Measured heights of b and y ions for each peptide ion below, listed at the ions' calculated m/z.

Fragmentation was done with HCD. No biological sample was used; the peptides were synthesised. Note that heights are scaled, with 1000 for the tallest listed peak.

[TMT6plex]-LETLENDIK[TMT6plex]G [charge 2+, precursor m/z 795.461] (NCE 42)
Masse 472.297 Int. 1000 b2,
Masse 546.381 Int. 920 y3,
Masse 433.297 Int. 790 y2,
Masse 343.254 Int. 770 b1,
Masse 573.345 Int. 710 b3,
Masse 1044.541 Int. 710 b7,
Masse 686.429 Int. 330 b4,
Masse 815.471 Int. 330 b5,
Masse 775.451 Int. 190 y5,
Masse 904.494 Int. 190 y6,
Masse 929.514 Int. 150 b6,
Masse 661.408 Int. 140 y4,
Masse 1118.625 Int. 100 y8,
Masse 1017.578 Int. 90 y7,
Masse 1157.625 Int. 90 b8,
Masse 1247.668 Int. 60 y9

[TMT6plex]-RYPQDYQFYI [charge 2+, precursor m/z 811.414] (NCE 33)
Masse 590.801 Int. 1000 b7 2+,
Masse 445.240 Int. 830 b5 2+,
Masse 664.335 Int. 750 b8 2+,
Masse 745.867 Int. 390 b9 2+,
Masse 889.473 Int. 260 b5,
Masse 295.165 Int. 200 y2,
Masse 1180.595 Int. 200 b7,
Masse 526.772 Int. 130 b6 2+,
Masse 1327.663 Int. 110 b8,
Masse 386.271 Int. 100 b1,
Masse 1052.536 Int. 80 b6,
Masse 549.335 Int. 40 b2,
Masse 132.102 Int. 20 y1,
Masse 442.234 Int. 20 y3,
Masse 733.356 Int. 20 y5,
Masse 1073.494 Int. 20 y8

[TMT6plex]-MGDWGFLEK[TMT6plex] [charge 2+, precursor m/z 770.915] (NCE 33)
Masse 533.259 Int. 1000 b3,
Masse 1008.572 Int. 500 y6,
Masse 376.276 Int. 330 y1,
Masse 361.211 Int. 210 b1,
Masse 822.492 Int. 180 y5,
Masse 505.318 Int. 150 y2,
Masse 618.402 Int. 120 y3,
Masse 1165.555 Int. 120 b8,
Masse 1180.620 Int. 120 y8,
Masse 719.338 Int. 110 b4,
Masse 765.471 Int. 100 y4,
Masse 776.360 Int. 90 b5,
Masse 923.428 Int. 90 b6,
Masse 1036.512 Int. 70 b7,
Masse 418.232 Int. 60 b2,
Masse 1123.599 Int. 30 y7

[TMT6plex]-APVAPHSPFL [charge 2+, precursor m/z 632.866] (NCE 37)
Masse 568.366 Int. 1000 b4,
Masse 301.207 Int. 280 b1,
Masse 401.742 Int. 270 b6 2+,
Masse 376.223 Int. 240 y3,
Masse 497.328 Int. 230 b3,
Masse 445.258 Int. 220 b7 2+,
Masse 279.170 Int. 210 y2,
Masse 802.477 Int. 110 b6,
Masse 493.785 Int. 80 b8 2+,
Masse 463.255 Int. 70 y4,
Masse 665.418 Int. 70 b5,
Masse 889.509 Int. 50 b7,
Masse 398.260 Int. 40 b2,
Masse 567.319 Int. 40 b9 2+,
Masse 697.367 Int. 20 y6

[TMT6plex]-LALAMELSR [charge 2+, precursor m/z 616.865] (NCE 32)
Masse 858.496 Int. 1000 b6,
Masse 890.476 Int. 770 y8,
Masse 343.254 Int. 500 b1,
Masse 375.235 Int. 490 y3,
Masse 175.119 Int. 480 y1,
Masse 414.291 Int. 430 b2,
Masse 598.413 Int. 400 b4,
Masse 729.453 Int. 370 b5,
Masse 819.439 Int. 320 y7,
Masse 971.580 Int. 290 b7,
Masse 527.375 Int. 260 b3,
Masse 706.355 Int. 250 y6,
Masse 1058.612 Int. 220 b8,
Masse 635.318 Int. 120 y5,
Masse 504.278 Int. 60 y4,
Masse 262.151 Int. 50 y2